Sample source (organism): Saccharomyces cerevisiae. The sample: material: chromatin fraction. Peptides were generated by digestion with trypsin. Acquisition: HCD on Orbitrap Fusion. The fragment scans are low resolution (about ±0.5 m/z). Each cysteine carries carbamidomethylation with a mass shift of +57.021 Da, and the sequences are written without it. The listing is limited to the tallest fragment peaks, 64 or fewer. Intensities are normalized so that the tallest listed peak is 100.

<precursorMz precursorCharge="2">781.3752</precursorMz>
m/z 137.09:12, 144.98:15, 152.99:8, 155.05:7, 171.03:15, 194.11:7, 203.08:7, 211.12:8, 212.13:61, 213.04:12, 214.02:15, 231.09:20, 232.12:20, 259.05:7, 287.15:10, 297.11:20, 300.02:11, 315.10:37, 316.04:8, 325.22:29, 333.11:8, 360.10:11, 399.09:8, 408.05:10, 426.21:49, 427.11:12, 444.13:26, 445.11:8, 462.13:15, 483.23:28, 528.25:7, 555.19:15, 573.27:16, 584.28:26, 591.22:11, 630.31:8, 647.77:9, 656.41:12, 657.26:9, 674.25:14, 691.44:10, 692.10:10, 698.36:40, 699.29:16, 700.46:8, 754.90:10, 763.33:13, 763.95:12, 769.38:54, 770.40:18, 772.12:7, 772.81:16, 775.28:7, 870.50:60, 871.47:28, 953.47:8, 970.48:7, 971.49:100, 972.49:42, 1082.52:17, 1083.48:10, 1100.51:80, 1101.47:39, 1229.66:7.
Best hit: SGSTEETTANTGTIGK[Label:13C(6)15N(2)], very high, 99%
Theoretical neutral mass: 1560.7359 Da
Error: -0.0 ppm
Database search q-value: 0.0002
Organism: Saccharomyces cerevisiae
Ion assignments: 155.05 -> y1, 212.13 -> y2, 325.22 -> y3, 426.21 -> y4, 483.23 -> y5, 584.28 -> y6, 698.36 -> y7, 769.38 -> y8, 870.50 -> y9, 971.49 -> y10, 1100.51 -> y11, 1229.66 -> y12, 144.98 -> b2, 333.11 -> b4, 462.13 -> b5, 591.22 -> b6, 692.10 -> b7, 137.09 -> y1-H2O, 194.11 -> y2-H2O, 953.47 -> y10-H2O, 1082.52 -> y11-H2O, 214.02 -> b3-H2O, 315.10 -> b4-H2O, 444.13 -> b5-H2O, 573.27 -> b6-H2O, 674.25 -> b7-H2O, 775.28 -> b8-H2O, 427.11 -> y4 M+1, 699.29 -> y7 M+1, 770.40 -> y8 M+1, 871.47 -> y9 M+1, 972.49 -> y10 M+1, 1101.47 -> y11 M+1